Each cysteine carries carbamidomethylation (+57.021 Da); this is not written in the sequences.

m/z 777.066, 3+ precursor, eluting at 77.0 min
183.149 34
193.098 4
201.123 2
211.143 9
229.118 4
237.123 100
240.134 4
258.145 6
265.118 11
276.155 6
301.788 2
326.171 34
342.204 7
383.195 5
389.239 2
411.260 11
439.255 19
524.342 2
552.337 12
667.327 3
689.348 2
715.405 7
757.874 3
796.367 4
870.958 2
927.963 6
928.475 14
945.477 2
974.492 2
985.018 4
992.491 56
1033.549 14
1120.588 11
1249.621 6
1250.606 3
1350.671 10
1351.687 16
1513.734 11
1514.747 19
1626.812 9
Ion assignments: 276.155: y2, 389.239: y3, 667.327: y5, 796.367: y6, 992.491: y8, 1120.588: y9, 1249.621: y10, 1350.671: y11, 1513.734: y12, 1626.812: y13, 927.963: y15^2+, 265.118: b2, 258.145: y2-H2O, 974.492: y8-H2O, 237.123: a2, 183.149: internal-PI-CO, 201.123: internal-ID-CO, 211.143: internal-PI, 229.118: internal-ID, 326.171: internal-PID, 439.255: internal-PIDI, 552.337: internal-PIDIL, 1514.747: y12 M+1
Peptide matches: {"TYPIDILYTEKPVEDYLEK": "99%"}
Molecular formula: C109H165N21O35
Calculated monoisotopic mass: 2328.1777 Da
Bonds covered: 12 of 18
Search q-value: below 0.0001
Protein: RNA helicase (SMACR_06726, A0A8S8ZT59)

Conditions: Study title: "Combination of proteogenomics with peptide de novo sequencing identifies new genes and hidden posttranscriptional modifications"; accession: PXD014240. Taxonomy: Sordaria macrospora. Experimental condition: strain: R19027 (wild type); genotype: wild type; genome: PRJNA391581; material: mycelium; time: 7 days; medium: BMM liquid medium; method: trypsin digestion, pH 8. Protease used: trypsin.